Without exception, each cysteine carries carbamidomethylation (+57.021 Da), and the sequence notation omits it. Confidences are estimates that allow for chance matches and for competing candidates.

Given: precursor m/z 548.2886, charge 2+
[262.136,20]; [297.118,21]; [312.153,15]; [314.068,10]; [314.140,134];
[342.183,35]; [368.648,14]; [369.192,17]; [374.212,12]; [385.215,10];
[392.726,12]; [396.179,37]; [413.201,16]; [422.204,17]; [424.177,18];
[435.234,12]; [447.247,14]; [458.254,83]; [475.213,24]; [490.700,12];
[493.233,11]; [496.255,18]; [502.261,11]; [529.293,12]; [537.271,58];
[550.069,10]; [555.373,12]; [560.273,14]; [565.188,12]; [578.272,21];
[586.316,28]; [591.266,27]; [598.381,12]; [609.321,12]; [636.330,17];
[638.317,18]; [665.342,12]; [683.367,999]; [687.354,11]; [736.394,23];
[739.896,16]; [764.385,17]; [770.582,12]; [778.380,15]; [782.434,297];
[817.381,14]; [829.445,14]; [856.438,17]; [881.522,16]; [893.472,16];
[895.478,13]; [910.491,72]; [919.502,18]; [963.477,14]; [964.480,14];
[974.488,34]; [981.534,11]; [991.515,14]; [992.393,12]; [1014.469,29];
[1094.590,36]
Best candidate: NAQVPGAPVDK
Confidence in the match: secure
Mass error: -8.5 ppm
Matched intensity: 71%
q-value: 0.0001
Protein's organism: Periconia digitata
Termini: one end was not made by the enzyme
Order not shown by the fragments: P8-V9, D10-K11
Fragment annotation:
[262.136,20] "y2"; [297.118,21] "b3-NH3"; [312.153,15] "int(PVD)"; [314.068,10] "?"; [314.140,134] "b3";
[342.183,35] "y7(2+)"; [368.648,14] "?"; [369.192,17] "?"; [374.212,12] "?"; [385.215,10] "?";
[392.726,12] "?"; [396.179,37] "b4-NH3"; [413.201,16] "?"; [422.204,17] "?"; [424.177,18] "?";
[435.234,12] "?"; [447.247,14] "y9-NH3(2+)"; [458.254,83] "y4"; [475.213,24] "?"; [490.700,12] "?";
[493.233,11] "b5-NH3"; [496.255,18] "?"; [502.261,11] "?"; [529.293,12] "y5"; [537.271,58] "?";
[550.069,10] "?"; [555.373,12] "?"; [560.273,14] "?"; [565.188,12] "?"; [578.272,21] "?";
[586.316,28] "y6"; [591.266,27] "?"; [598.381,12] "?"; [609.321,12] "?"; [636.330,17] "?";
[638.317,18] "b7"; [665.342,12] "?"; [683.367,999] "y7"; [687.354,11] "?"; [736.394,23] "?";
[739.896,16] "?"; [764.385,17] "?"; [770.582,12] "?"; [778.380,15] "?"; [782.434,297] "y8";
[817.381,14] "?"; [829.445,14] "?"; [856.438,17] "?"; [881.522,16] "?"; [893.472,16] "y9-NH3";
[895.478,13] "?"; [910.491,72] "y9"; [919.502,18] "?"; [963.477,14] "?"; [964.480,14] "?";
[974.488,34] "?"; [981.534,11] "y10"; [991.515,14] "?"; [992.393,12] "?"; [1014.469,29] "?";
[1094.590,36] "?"

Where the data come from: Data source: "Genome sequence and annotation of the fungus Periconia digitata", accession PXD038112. Derived from Periconia digitata. Conditions of this sample: strain: Y3 (CNCM I-4278); material: mycelium. Digestion enzyme: trypsin. Note that the instrument was timsTOF Pro.